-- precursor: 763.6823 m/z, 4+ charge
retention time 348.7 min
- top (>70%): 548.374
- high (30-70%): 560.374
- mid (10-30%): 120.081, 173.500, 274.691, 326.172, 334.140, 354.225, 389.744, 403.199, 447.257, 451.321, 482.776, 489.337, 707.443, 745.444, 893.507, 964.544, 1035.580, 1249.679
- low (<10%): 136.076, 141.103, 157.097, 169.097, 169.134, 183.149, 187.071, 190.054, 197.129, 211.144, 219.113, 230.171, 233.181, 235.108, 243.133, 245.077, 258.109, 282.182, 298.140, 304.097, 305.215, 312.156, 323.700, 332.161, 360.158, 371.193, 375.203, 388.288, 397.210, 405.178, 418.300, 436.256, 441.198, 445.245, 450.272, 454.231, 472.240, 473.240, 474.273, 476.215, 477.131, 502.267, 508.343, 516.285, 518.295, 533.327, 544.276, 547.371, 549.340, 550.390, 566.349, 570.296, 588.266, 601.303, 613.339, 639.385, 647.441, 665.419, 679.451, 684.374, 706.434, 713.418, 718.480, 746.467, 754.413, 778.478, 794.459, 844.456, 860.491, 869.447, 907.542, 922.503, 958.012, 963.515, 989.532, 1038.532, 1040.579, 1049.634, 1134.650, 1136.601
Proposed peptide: [TMTpro]-IAAFADAAVDPIDFPLAPAYAVPK[TMTpro] [secure]
Formula: C133[13C]14H225N27[15N]4O38
Error: +0.8 ppm
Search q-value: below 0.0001
From protein: Acetyl-CoA acetyltransferase, mitochondrial (Acat1, Q8QZT1)
Position in protein: 309-332
Taxon: Mus musculus
Neutral mass: 3050.700 Da
Order not shown by the fragments: P11-A17, P18-Y20
Peak annotations:
451.321 → y1
548.374 → y2
274.691 → y2(2+)
647.441 → y3
718.480 → y4
1049.634 → y7
418.300 → b1
489.337 → b2
560.374 → b3
707.443 → b4
778.478 → b5
893.507 → b6
964.544 → b7
1035.580 → b8
1134.650 → b9
1249.679 → b10
679.451 → a4
141.103 → internal AP-CO
169.097 → internal AP
169.134 → internal VP-CO
183.149 → internal PI-CO
187.071 → internal AD
197.129 → internal VP
211.144 → internal PI
219.113 → internal AF
235.108 → internal AY
258.109 → internal ADA
282.182 → internal PLA
312.156 → internal VDP
326.172 → internal DPI
332.161 → internal PAY
334.140 → internal FAD
360.158 → internal DFP
403.199 → internal APAY
405.178 → internal AFAD
441.198 → internal DPID
450.272 → internal PLAPA
473.240 → internal PIDF
502.267 → internal PAYAV
570.296 → internal PIDFP
613.339 → internal PLAPAY
120.081 → immonium F
136.076 → immonium Y
305.215 → tag ion

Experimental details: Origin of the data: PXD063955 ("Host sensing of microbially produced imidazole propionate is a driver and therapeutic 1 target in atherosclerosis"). This one is from Mus musculus. The study tests whether the microbial metabolite imidazole propionate (ImP) drives atherosclerosis through the imidazoline-1 receptor in myeloid cells. Mouse bone marrow-derived macrophages and embryonic fibroblasts were treated in vitro with or without ImP (10 µM), with or without the receptor antagonist AGN192403, for 3 h, then analysed by proteomics and phosphoproteomics. Protease for the digest: trypsin. MS/MS on Orbitrap Fusion, fragmentation by HCD.